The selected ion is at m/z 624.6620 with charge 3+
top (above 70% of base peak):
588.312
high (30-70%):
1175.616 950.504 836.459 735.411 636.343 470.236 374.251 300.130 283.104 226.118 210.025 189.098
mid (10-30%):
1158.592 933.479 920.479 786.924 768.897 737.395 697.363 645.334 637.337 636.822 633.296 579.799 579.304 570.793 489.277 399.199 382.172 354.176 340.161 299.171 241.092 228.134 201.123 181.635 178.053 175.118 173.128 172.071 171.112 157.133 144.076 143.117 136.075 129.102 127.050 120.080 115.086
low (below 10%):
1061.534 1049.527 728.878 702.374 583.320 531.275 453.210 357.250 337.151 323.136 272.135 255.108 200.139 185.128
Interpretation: [+57.0215]-NQVALNPQNTVFDAKR - 0.85; or something else - 0.15
Formula: C80H130N26O26
Precursor error: -0.4 ppm
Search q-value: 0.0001
Precursor neutral mass: 1870.964 Da
Residues the ladder does not order: P7-Q8, A14-K15
Peaks accounted for:
120.080  imm F
143.117  internal-VA-CO
144.076  a1
157.133  internal-AL-CO
171.112  internal-VA
172.071  b1
173.128  internal-TV-CO
175.118  y1
185.128  internal-AL
200.139  internal-AK
201.123  internal-TV
226.118  internal-PQ
228.134  internal-QV
272.135  a2
283.104  b2-NH3
299.171  internal-QVA
300.130  b2
340.161  internal-NPQ
374.251  y3
382.172  b3-NH3
399.199  b3
453.210  b4-NH3
470.236  b4
489.277  y4
531.275  y9-NH3^2+
579.304  y10-H2O^2+
579.799  y10-NH3^2+
583.320  b5
588.312  y10^2+
636.343  y5
636.822  y11-NH3^2+
645.334  y11^2+
697.363  b6
728.878  y13-NH3^2+
735.411  y6
737.395  y13^2+
786.924  y14^2+
836.459  y7
933.479  y8-NH3
950.504  y8
1061.534  y9-NH3
1158.592  y10-NH3
1175.616  y10

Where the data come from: The biological material was derived from Mus musculus. Sample details: material: keratinocytes; genotype: Cre-inducible TurboID-MAP3K1 transgenic. enzyme=trypsin. How were the spectra acquired? On Orbitrap Eclipse, using HCD.